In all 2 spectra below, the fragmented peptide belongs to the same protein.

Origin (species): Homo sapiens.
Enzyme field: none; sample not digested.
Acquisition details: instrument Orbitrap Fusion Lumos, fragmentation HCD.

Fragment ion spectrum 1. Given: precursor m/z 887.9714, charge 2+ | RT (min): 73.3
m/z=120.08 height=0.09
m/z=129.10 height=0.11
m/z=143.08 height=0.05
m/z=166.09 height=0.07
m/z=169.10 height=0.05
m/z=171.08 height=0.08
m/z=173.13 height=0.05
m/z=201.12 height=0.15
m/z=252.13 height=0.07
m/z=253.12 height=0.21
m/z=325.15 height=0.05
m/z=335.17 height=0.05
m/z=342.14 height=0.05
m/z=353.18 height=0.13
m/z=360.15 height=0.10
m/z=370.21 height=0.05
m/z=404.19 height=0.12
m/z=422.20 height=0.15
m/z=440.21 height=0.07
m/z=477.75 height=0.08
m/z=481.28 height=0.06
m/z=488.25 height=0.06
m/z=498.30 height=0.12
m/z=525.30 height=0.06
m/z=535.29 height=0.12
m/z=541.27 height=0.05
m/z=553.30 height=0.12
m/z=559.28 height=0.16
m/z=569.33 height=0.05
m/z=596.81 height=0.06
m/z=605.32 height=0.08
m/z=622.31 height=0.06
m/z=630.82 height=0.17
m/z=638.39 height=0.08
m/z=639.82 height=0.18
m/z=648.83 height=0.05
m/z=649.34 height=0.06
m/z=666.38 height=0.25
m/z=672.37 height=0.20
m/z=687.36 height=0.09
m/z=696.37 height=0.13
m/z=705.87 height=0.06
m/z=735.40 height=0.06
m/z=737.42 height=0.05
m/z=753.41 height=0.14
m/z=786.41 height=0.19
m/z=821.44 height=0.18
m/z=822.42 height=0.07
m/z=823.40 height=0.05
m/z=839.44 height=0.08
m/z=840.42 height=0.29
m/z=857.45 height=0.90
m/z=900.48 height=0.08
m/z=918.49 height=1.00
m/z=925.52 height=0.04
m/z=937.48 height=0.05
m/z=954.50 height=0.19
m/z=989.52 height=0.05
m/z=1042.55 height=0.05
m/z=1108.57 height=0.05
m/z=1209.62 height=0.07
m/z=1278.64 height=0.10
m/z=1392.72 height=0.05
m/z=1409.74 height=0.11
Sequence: SGSQKALNAPPGTSLISF
Probability correct: 99%
Competing matches: none close
Fragment assignments:
m/z=120.08 height=0.09 ion=imm F
m/z=129.10 height=0.11 ion=unknown
m/z=143.08 height=0.05 ion=unknown
m/z=166.09 height=0.07 ion=y1
m/z=169.10 height=0.05 ion=internal AP
m/z=171.08 height=0.08 ion=unknown
m/z=173.13 height=0.05 ion=internal SL-CO
m/z=201.12 height=0.15 ion=internal SL
m/z=252.13 height=0.07 ion=internal PPG
m/z=253.12 height=0.21 ion=y2
m/z=325.15 height=0.05 ion=unknown
m/z=335.17 height=0.05 ion=unknown
m/z=342.14 height=0.05 ion=b4-H2O
m/z=353.18 height=0.13 ion=internal PPGT
m/z=360.15 height=0.10 ion=b4
m/z=370.21 height=0.05 ion=internal ALNA
m/z=404.19 height=0.12 ion=unknown
m/z=422.20 height=0.15 ion=unknown
m/z=440.21 height=0.07 ion=internal PPGTS
m/z=477.75 height=0.08 ion=b10²⁺
m/z=481.28 height=0.06 ion=unknown
m/z=488.25 height=0.06 ion=b5
m/z=498.30 height=0.12 ion=unknown
m/z=525.30 height=0.06 ion=unknown
m/z=535.29 height=0.12 ion=unknown
m/z=541.27 height=0.05 ion=b6-H2O
m/z=553.30 height=0.12 ion=internal PPGTSL
m/z=559.28 height=0.16 ion=b6
m/z=569.33 height=0.05 ion=internal PGTSLI
m/z=596.81 height=0.06 ion=b13-NH3²⁺
m/z=605.32 height=0.08 ion=b13²⁺
m/z=622.31 height=0.06 ion=unknown
m/z=630.82 height=0.17 ion=unknown
m/z=638.39 height=0.08 ion=unknown
m/z=639.82 height=0.18 ion=b14-H2O²⁺
m/z=648.83 height=0.05 ion=b14²⁺
m/z=649.34 height=0.06 ion=b14²⁺ isotope
m/z=666.38 height=0.25 ion=unknown
m/z=672.37 height=0.20 ion=b7
m/z=687.36 height=0.09 ion=unknown
m/z=696.37 height=0.13 ion=b15-H2O²⁺
m/z=705.87 height=0.06 ion=unknown
m/z=735.40 height=0.06 ion=unknown
m/z=737.42 height=0.05 ion=unknown
m/z=753.41 height=0.14 ion=unknown
m/z=786.41 height=0.19 ion=b8
m/z=821.44 height=0.18 ion=y8
m/z=822.42 height=0.07 ion=unknown
m/z=823.40 height=0.05 ion=unknown
m/z=839.44 height=0.08 ion=b9-H2O
m/z=840.42 height=0.29 ion=b9-NH3
m/z=857.45 height=0.90 ion=b9
m/z=900.48 height=0.08 ion=y9-H2O
m/z=918.49 height=1.00 ion=y9
m/z=925.52 height=0.04 ion=unknown
m/z=937.48 height=0.05 ion=b10-NH3
m/z=954.50 height=0.19 ion=b10
m/z=989.52 height=0.05 ion=y10
m/z=1042.55 height=0.05 ion=unknown
m/z=1108.57 height=0.05 ion=b12
m/z=1209.62 height=0.07 ion=b13
m/z=1278.64 height=0.10 ion=b14-H2O
m/z=1392.72 height=0.05 ion=b15-NH3
m/z=1409.74 height=0.11 ion=b15

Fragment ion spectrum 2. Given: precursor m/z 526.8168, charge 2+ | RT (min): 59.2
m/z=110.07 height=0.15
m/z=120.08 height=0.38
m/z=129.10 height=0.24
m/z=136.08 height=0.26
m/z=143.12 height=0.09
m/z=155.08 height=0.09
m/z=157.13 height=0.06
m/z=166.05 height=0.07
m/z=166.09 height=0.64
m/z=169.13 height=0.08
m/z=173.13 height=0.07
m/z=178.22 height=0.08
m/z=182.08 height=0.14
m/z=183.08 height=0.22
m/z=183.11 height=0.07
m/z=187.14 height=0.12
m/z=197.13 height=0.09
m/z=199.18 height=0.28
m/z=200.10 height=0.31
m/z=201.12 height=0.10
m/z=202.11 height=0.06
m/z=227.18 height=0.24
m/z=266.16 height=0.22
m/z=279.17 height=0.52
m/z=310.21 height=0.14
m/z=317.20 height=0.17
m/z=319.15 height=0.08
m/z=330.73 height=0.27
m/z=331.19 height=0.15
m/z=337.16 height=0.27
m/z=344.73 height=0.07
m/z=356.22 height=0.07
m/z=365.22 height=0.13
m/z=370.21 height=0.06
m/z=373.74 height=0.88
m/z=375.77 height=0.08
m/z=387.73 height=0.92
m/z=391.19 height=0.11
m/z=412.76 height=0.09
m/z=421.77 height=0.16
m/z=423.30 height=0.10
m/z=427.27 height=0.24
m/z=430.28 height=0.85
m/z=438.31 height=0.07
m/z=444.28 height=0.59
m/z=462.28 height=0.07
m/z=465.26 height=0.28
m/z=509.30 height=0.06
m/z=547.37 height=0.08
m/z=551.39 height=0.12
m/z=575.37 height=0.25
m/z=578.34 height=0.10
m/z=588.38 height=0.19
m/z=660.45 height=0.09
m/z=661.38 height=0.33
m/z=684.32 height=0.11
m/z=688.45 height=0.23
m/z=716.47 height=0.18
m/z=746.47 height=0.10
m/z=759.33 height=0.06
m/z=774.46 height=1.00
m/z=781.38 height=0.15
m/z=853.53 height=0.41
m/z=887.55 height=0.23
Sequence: AQHKPVLLF
Probability correct: 99%
Competing matches: none close
Fragment assignments:
m/z=110.07 height=0.15 ion=imm H
m/z=120.08 height=0.38 ion=imm F
m/z=129.10 height=0.24 ion=unknown
m/z=136.08 height=0.26 ion=unknown
m/z=143.12 height=0.09 ion=unknown
m/z=155.08 height=0.09 ion=unknown
m/z=157.13 height=0.06 ion=unknown
m/z=166.05 height=0.07 ion=unknown
m/z=166.09 height=0.64 ion=y1
m/z=169.13 height=0.08 ion=internal PV-CO
m/z=173.13 height=0.07 ion=unknown
m/z=178.22 height=0.08 ion=unknown
m/z=182.08 height=0.14 ion=unknown
m/z=183.08 height=0.22 ion=b2-NH3
m/z=183.11 height=0.07 ion=unknown
m/z=187.14 height=0.12 ion=unknown
m/z=197.13 height=0.09 ion=internal PV
m/z=199.18 height=0.28 ion=internal LL-CO
m/z=200.10 height=0.31 ion=b2
m/z=201.12 height=0.10 ion=unknown
m/z=202.11 height=0.06 ion=unknown
m/z=227.18 height=0.24 ion=internal LL
m/z=266.16 height=0.22 ion=internal HK
m/z=279.17 height=0.52 ion=y2
m/z=310.21 height=0.14 ion=internal PVL
m/z=317.20 height=0.17 ion=unknown
m/z=319.15 height=0.08 ion=b3-H2O
m/z=330.73 height=0.27 ion=unknown
m/z=331.19 height=0.15 ion=b6²⁺
m/z=337.16 height=0.27 ion=b3
m/z=344.73 height=0.07 ion=unknown
m/z=356.22 height=0.07 ion=unknown
m/z=365.22 height=0.13 ion=unknown
m/z=370.21 height=0.06 ion=unknown
m/z=373.74 height=0.88 ion=unknown
m/z=375.77 height=0.08 ion=unknown
m/z=387.73 height=0.92 ion=b7²⁺
m/z=391.19 height=0.11 ion=unknown
m/z=412.76 height=0.09 ion=unknown
m/z=421.77 height=0.16 ion=unknown
m/z=423.30 height=0.10 ion=internal PVLL
m/z=427.27 height=0.24 ion=y7²⁺
m/z=430.28 height=0.85 ion=unknown
m/z=438.31 height=0.07 ion=internal KPVL
m/z=444.28 height=0.59 ion=b8²⁺
m/z=462.28 height=0.07 ion=internal HKPV
m/z=465.26 height=0.28 ion=b4
m/z=509.30 height=0.06 ion=unknown
m/z=547.37 height=0.08 ion=unknown
m/z=551.39 height=0.12 ion=unknown
m/z=575.37 height=0.25 ion=unknown
m/z=578.34 height=0.10 ion=unknown
m/z=588.38 height=0.19 ion=y5
m/z=660.45 height=0.09 ion=unknown
m/z=661.38 height=0.33 ion=b6
m/z=684.32 height=0.11 ion=unknown
m/z=688.45 height=0.23 ion=unknown
m/z=716.47 height=0.18 ion=y6
m/z=746.47 height=0.10 ion=a7
m/z=759.33 height=0.06 ion=unknown
m/z=774.46 height=1.00 ion=b7
m/z=781.38 height=0.15 ion=unknown
m/z=853.53 height=0.41 ion=y7
m/z=887.55 height=0.23 ion=b8

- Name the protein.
  Alanine--glyoxylate aminotransferase (AGXT, P21549).

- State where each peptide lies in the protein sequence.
  AQHKPVLLF (144-152), SGSQKALNAPPGTSLISF (205-222).

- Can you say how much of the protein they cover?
  They account for 27 of the protein's 392 residues (7%).